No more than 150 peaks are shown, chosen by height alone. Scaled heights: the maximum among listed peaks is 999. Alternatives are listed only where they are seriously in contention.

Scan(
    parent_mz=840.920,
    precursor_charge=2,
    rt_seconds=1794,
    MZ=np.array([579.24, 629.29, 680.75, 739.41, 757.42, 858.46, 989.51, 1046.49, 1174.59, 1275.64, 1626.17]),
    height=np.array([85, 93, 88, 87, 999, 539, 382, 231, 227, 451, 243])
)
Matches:
1) LYETGQMTPGQASLGK (fairly high, 90%)
Chemical formula: C72H117N19O25S; Calculated monoisotopic mass: 1679.8189 Da; Intensity explained: 63%; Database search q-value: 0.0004
Peak annotations:
- 739.41: y8-H2O
- 757.42: y8
- 989.51: y10
- 1174.59: y12
- 1275.64: y13

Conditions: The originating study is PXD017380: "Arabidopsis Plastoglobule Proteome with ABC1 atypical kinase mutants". Sample source (organism): Arabidopsis thaliana. Digestion was done with trypsin. Data acquired on Q Exactive.